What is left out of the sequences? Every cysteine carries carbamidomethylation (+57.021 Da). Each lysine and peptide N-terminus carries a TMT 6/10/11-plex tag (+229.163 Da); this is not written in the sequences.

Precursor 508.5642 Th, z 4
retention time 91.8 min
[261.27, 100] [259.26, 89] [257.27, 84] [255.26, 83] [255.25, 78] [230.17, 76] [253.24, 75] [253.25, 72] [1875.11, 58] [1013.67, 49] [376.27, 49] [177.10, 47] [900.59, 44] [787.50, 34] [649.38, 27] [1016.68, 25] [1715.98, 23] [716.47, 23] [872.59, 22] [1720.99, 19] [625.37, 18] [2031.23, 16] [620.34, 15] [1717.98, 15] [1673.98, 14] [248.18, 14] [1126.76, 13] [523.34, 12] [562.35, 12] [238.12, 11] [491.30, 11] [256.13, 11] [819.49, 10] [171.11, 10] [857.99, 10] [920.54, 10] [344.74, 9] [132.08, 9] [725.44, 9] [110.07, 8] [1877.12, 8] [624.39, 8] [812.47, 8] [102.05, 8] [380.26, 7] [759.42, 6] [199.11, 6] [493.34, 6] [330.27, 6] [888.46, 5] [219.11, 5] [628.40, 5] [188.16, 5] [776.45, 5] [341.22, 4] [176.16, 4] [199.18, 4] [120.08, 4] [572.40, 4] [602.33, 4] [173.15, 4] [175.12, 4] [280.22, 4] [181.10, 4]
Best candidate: KEAILLEREDK
ID confidence: 99%
Mods: only the fixed ones | Molecular formula: C82[13C]12H162N19[15N]3O26 | Monoisotopic mass: 2030.2344 Da | Precursor mass error: -3.3 ppm | Intensity explained: 29% | Bond coverage: 9 of 10 | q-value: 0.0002 | Source protein: ATP synthase F(0) complex subunit e, mitochondrial (MGAL_10B020123, A0A8B6H2X2) | Protein's organism: Mytilus galloprovincialis | Precursor neutral mass: 2030.228 Da | Residues whose order the peaks leave open: K1-E2
What each peak is: {"376.27": "y(1)+", "491.30": "y(2)+", "620.34": "y(3)+", "776.45": "y(4)+", "716.47": "b(2)+", "787.50": "b(3)+", "900.59": "b(4)+", "1013.67": "b(5)+", "1126.76": "b(6)+", "628.40": "b(7)++", "602.33": "y(3)-H2O+", "759.42": "y(4)-NH3+", "888.46": "y(5)-NH3+", "649.38": "y(9)-H2O++", "872.59": "a(4)+", "2031.23": "precursor+", "102.05": "imm(E)", "230.17": "tag ion"}

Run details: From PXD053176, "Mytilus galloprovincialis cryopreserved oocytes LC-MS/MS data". Biological source: Mytilus galloprovincialis. The sample: material: oocytes; multiplexed conditions: seawater control, DMSO 1.5 M, ethylene glycol 1.5 M, each cryoprotectant with flash freezing or monitored slow freezing; fraction: 5. Proteolytic enzyme: trypsin. Which instrument? LTQ Orbitrap Elite.